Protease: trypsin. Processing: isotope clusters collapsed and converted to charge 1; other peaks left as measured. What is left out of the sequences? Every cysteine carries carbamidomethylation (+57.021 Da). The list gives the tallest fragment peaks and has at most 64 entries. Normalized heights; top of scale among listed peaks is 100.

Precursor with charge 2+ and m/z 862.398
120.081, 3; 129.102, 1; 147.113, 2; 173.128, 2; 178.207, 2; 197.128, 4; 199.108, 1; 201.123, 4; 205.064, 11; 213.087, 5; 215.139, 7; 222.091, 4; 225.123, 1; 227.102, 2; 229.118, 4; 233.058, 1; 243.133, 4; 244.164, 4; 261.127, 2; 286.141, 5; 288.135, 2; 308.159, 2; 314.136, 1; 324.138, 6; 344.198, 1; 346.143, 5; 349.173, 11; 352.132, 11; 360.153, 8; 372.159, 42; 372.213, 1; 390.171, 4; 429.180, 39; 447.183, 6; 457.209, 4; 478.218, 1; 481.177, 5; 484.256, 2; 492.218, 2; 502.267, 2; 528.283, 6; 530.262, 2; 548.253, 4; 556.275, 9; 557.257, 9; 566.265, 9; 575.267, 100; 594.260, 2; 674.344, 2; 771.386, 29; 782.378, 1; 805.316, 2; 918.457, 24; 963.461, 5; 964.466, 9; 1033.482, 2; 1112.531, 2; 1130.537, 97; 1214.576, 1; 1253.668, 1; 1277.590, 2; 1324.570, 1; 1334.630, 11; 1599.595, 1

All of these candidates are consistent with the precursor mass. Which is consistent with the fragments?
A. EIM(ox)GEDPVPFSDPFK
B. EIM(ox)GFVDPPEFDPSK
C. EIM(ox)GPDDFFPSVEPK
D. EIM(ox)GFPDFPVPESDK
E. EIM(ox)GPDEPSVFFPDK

Best fit: D

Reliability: confident
Matched peaks: {"575.267": "y(5)", "1130.537": "y(10)", "372.159": "b(3)-H2O", "429.180": "b(4)-H2O", "771.386": "y(7)", "918.457": "y(8)", "349.173": "y(3)", "1334.630": "y(12)", "205.064": "internal M(ox)G", "352.132": "internal M(ox)GF", "557.257": "y(5)-H2O", "556.275": "internal PDFPV", "566.265": "a(5)", "360.153": "internal FPD", "215.139": "a(2)", "447.183": "b(4)", "213.087": "internal PD", "457.209": "internal PDFP", "197.128": "internal PV", "390.171": "b(3)", "243.133": "b(2)", "120.081": "immonium F", "1112.531": "y(10)-H2O", "1033.482": "y(9)", "530.262": "b(5)-CH4SO", "594.260": "b(5)", "261.127": "internal IM(ox)", "1277.590": "y(11)", "674.344": "y(6)", "227.102": "internal PE", "147.113": "y(1)", "344.198": "internal FPV", "199.108": "internal PE-CO", "314.136": "internal PES", "478.218": "y(4)", "129.102": "y(1)-H2O", "225.123": "b(2)-H2O"}